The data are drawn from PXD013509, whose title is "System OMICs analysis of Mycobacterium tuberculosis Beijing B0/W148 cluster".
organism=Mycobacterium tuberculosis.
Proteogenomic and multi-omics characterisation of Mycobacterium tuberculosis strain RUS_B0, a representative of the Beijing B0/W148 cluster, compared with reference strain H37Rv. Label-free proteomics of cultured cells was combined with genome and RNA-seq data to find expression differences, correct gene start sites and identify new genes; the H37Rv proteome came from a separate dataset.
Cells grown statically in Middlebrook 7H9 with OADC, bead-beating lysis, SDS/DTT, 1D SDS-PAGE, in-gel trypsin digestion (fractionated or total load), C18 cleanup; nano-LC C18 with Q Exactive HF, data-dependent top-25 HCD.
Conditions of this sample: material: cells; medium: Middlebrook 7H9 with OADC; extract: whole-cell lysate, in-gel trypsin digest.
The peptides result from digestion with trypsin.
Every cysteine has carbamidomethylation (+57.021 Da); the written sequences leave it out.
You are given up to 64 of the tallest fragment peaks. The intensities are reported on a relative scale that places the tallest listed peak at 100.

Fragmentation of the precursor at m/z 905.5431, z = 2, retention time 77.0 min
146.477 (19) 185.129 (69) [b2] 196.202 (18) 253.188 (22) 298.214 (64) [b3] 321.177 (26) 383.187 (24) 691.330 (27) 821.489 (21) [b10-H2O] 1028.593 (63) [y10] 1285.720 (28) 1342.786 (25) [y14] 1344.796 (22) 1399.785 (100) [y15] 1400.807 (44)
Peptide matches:
#1 IAIIGGGSIGEALLSGLLR, high
Modified residues: none | Formula: C81H144N22O24 | Theoretical neutral mass: 1809.0724 Da | Precursor mass error: -0.4 ppm | Matched intensity: 60% | Bonds covered: 5 of 18 | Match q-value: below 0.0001 | From protein: Pyrroline-5-carboxylate reductase (proC, P9WHU7) | Residues whose order the peaks leave open: I1-A2, G6-I9, G10-R19